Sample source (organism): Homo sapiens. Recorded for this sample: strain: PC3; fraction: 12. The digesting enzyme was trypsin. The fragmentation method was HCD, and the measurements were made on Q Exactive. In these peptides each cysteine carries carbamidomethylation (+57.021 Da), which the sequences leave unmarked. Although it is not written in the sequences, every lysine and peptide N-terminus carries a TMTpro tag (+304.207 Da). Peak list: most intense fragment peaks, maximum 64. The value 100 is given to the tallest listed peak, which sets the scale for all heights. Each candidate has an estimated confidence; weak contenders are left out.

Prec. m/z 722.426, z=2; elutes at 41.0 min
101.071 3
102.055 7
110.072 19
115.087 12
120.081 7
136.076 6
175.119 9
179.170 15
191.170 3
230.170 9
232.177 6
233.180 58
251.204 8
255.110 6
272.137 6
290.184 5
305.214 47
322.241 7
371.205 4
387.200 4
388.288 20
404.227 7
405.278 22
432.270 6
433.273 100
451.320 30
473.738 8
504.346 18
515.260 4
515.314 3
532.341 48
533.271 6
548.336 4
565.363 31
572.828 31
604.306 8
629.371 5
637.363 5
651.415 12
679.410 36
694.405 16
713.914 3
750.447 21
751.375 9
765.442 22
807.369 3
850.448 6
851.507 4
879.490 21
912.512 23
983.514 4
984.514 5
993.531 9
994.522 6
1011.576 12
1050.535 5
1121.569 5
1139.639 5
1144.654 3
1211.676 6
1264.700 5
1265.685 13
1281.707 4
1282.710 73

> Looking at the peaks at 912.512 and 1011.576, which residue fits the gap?
Measured gap 99.064 versus residue mass 99.068: a match to valine (V).

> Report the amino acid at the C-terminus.
The residue is lysine (K).

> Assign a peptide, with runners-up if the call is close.
QVFAENK
Estimated confidence: 99%

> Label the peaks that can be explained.
Imm-Q = 101.071; Imm-E = 102.055; Imm-F = 120.081; cleaved tag = 305.214; a1 = 405.278; b1 = 433.273; y1 = 451.320; a2 = 504.346; b2-NH3 = 515.314; b2 = 532.341; y2-NH3 = 548.336; y2 = 565.363; a3 = 651.415; b3 = 679.410; y3 = 694.405; parent-NH3++ = 713.914; b4 = 750.447; y4 = 765.442; b5 = 879.490; y5 = 912.512; b6 = 993.531; y6 = 1011.576

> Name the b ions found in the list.
b1, b2, b3, b4, b5 and b6.

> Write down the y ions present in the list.
y1, y2, y3, y4, y5 and y6.

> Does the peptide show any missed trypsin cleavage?
Zero.